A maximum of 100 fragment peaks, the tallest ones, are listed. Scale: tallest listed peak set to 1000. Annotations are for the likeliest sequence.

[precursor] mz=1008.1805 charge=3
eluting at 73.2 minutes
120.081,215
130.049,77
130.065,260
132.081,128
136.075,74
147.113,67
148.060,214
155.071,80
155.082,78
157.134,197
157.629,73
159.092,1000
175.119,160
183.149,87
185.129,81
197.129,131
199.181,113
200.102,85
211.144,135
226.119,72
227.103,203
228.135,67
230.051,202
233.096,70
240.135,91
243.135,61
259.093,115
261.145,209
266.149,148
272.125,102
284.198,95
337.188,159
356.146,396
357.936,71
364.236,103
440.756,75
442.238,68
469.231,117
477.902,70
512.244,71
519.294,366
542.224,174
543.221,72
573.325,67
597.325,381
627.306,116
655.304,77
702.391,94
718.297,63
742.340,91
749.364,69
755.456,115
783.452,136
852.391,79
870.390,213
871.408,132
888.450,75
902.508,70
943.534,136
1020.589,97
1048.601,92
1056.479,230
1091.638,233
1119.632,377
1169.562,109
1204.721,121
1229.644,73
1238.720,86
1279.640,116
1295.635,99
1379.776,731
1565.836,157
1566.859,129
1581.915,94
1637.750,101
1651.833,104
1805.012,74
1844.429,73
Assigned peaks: 148.06 -> y(1), 261.15 -> y(2), 597.33 -> y(6), 1379.78 -> y(13), 1565.84 -> y(14), 211.14 -> b(2), 469.23 -> b(4), 655.30 -> b(5), 742.34 -> b(6), 1056.48 -> b(8), 1169.56 -> b(9), 130.05 -> y(1)-H2O, 243.14 -> y(2)-H2O, 852.39 -> b(7)-H2O, 183.15 -> a(2), 228.14 -> int. LGG, 240.14 -> int. PAA, 266.15 -> int. PPA, 337.19 -> int. PPAA, 356.15 -> int. PEE, 542.22 -> int. PEEW, 136.08 -> immonium Y, 159.09 -> immonium W
Top candidate: LPEEWSQWLGGSSWPGYVRPLPPAAIE, 0.90
Molecular formula: C143H204N34O39 | Precursor mass error: +5.7 ppm | Matched intensity: 43% | Cleavages seen: 11 of 26 | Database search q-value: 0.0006 | Protein: Heat shock protein beta-1 (HSPB1, P04792) | Residues: 38-64 | Precursor neutral mass: 3021.520 Da | Cleavage: one end was not made by the enzyme | Residues the ladder does not order: L1-P2, Q7-W8, G10-S13, P15-L21, P22-A25

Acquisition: The biological source of the sample is Homo sapiens. Conditions of this sample: strain: MDA-MB-468; material: cell lysate; extract: anti-Flag immunopurification, on-bead digest. The enzyme used for digestion was trypsin. Instrument = Q Exactive Plus; fragmentation = HCD.